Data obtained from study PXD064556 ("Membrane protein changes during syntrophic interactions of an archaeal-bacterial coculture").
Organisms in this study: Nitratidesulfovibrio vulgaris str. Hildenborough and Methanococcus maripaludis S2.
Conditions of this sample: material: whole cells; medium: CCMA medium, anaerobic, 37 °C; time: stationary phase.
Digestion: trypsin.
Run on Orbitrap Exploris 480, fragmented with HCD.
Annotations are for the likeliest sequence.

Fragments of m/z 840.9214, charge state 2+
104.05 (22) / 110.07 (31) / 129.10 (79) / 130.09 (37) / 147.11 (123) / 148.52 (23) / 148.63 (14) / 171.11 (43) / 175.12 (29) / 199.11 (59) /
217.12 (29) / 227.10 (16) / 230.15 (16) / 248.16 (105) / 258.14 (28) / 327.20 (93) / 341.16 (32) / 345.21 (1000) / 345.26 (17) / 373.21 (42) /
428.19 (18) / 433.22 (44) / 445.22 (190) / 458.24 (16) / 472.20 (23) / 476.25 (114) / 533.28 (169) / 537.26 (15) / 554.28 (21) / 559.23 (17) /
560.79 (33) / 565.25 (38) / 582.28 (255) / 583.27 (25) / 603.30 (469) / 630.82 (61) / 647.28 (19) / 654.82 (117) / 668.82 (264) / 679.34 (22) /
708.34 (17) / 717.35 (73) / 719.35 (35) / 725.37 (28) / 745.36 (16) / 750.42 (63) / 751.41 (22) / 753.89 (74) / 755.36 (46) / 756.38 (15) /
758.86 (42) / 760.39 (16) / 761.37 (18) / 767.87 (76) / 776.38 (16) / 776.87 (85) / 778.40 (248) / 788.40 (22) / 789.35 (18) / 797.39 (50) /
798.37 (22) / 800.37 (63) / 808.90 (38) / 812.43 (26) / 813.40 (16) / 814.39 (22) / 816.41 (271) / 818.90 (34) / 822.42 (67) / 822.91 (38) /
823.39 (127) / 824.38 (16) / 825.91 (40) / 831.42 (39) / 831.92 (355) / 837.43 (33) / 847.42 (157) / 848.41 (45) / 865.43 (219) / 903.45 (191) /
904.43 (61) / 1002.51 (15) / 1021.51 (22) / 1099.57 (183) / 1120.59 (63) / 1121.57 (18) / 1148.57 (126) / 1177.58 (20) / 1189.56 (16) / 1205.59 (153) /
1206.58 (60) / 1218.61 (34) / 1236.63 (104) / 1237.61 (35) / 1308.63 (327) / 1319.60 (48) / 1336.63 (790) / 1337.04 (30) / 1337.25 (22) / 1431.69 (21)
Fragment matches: {"147.11": "y1 +K", "248.16": "y2 +T", "345.21": "y3 +P", "476.25": "y4 +M", "533.28": "y5 +G", "719.35": "y6 +W", "816.41": "y7 +P", "903.45": "y8 +S", "1002.51": "y9 +V", "1099.57": "y10 +P", "1236.63": "y11 +H", "753.89": "y14(2+) +GGR", "445.22": "b5", "582.28": "b6 +H", "679.34": "b7 +P", "778.40": "b8 +V", "865.43": "b9 +S", "433.22": "b9(2+)", "1148.57": "b11 +PW", "1205.59": "b12 +G", "603.30": "b12(2+)", "1336.63": "b13 +M", "668.82": "b13(2+)", "717.35": "b14(2+) +P", "767.87": "b15(2+) +T", "129.10": "y1-H2O", "130.09": "y1-NH3", "230.15": "y2-H2O", "327.20": "y3-H2O", "458.24": "y4-H2O", "1218.61": "y11-H2O", "788.40": "y15-H2O(2+)", "428.19": "b5-NH3", "565.25": "b6-NH3", "760.39": "b8-H2O", "761.37": "b8-NH3", "847.42": "b9-H2O", "848.41": "b9-NH3", "1319.60": "b13-NH3", "708.34": "b14-H2O(2+)", "758.86": "b15-H2O(2+)", "554.28": "a6", "837.43": "a9", "1308.63": "a13", "831.92": "p-H2O(2+)", "171.11": "int. PT-CO", "199.11": "int. PT", "341.16": "int. PWG", "104.05": "imm. M", "110.07": "imm. H"}
Call: SSGGRHPVSPWGMPTK 99%
Precursor mass error: +4.8 ppm
Intensity explained: 80%
Bonds covered: 12 of 15
Organism: Nitratidesulfovibrio vulgaris
Order taken from the database: G3-R5